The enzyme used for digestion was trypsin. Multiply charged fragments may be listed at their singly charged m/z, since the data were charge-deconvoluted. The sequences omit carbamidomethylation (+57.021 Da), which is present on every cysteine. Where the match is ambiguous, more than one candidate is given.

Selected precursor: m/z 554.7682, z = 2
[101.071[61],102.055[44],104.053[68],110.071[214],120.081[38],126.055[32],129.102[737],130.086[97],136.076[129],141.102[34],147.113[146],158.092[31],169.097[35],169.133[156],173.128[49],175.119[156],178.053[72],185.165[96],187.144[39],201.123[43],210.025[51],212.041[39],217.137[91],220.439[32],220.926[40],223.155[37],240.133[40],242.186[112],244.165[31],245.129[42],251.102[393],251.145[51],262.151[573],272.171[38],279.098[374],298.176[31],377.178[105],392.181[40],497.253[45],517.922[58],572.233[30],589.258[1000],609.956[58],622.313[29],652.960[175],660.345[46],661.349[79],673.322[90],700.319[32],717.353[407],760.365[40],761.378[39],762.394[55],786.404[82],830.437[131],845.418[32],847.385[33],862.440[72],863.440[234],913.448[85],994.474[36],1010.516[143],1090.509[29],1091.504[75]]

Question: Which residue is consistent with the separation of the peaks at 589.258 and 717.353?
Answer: A difference of 128.095 is observed; it matches lysine (K), residue mass 128.095.

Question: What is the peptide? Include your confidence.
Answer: DYLKPDDSR
Confidence: high, 99%

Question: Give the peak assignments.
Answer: immonium Y (136.076); y1-NH3+ (158.092); y1+ (175.119); int. LK (242.186); a2+ (251.102); y2+ (262.151); b2+ (279.098); y3+ (377.178); b3+ (392.181); y8++ (497.253); y5-NH3+ (572.233); y5+ (589.258); y6+ (717.353); y7+ (830.437); b7+ (847.385)

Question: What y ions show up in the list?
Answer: y1, y2, y3, y5, y6, y7 and y8.